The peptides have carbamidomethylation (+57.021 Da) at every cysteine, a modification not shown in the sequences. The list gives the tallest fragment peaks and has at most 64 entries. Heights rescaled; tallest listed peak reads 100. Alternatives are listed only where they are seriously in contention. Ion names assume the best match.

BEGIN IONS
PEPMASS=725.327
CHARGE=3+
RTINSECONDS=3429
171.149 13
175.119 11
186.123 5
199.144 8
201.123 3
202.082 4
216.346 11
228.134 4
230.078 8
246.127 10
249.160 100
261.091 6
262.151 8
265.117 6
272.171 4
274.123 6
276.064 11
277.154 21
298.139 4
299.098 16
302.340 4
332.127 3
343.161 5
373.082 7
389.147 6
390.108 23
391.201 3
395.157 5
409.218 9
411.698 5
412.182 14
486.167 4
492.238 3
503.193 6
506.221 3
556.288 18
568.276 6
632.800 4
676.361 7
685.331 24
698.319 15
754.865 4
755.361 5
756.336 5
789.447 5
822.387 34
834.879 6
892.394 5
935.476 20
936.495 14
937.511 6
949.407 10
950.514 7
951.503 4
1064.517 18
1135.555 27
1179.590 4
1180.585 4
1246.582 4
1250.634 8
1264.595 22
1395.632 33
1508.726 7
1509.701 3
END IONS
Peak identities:
- 175.119: y1
- 262.151: y2
- 409.218: y3
- 556.288: y4
- 685.331: y5
- 822.387: y6
- 411.698: y6^2
- 935.476: y7
- 1064.517: y8
- 1135.555: y9
- 568.276: y9^2
- 1264.595: y10
- 632.800: y10^2
- 1395.632: y11
- 698.319: y11^2
- 1508.726: y12
- 754.865: y12^2
- 834.879: y13^2
- 892.394: y14^2
- 949.407: y15^2
- 277.154: b2
- 391.201: b3
- 506.221: b4
- 1246.582: y10-H2O
- 249.160: a2
- 202.082: int(ND-CO)
- 228.134: int(LN)
- 230.078: int(ND)
- 246.127: int(CI-CO)
- 261.091: int(ME)
- 274.123: int(CI)
- 276.064: int(DC)
- 332.127: int(MEA)
- 343.161: int(LND)
- 389.147: int(DCI)
- 390.108: int(NDC)
- 503.193: int(LNDC)
- 755.361: y12^2 M+1
Match: YLNDCIMEAELHEFFSR (prob. 0.99)
Modified residues: only the fixed ones | Formula: C96H140N24O30S2 | Share of listed intensity explained: 75% | From protein: 40S ribosomal protein S3 (QR46_4390, A0A132NNJ7) | Protein positions: 17-33 | Stretches of unproven order: Y1-L2

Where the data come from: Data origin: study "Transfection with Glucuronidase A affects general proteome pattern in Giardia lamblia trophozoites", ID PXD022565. Organism of origin: Giardia duodenalis assemblage B. Conditions of this sample: strain: WBC6; material: trophozoites; genotype: wild type (untransfected); medium: modified TYI-S-33. Enzyme: trypsin. Spectra were acquired by HCD fragmentation; the instrument was Q Exactive HF.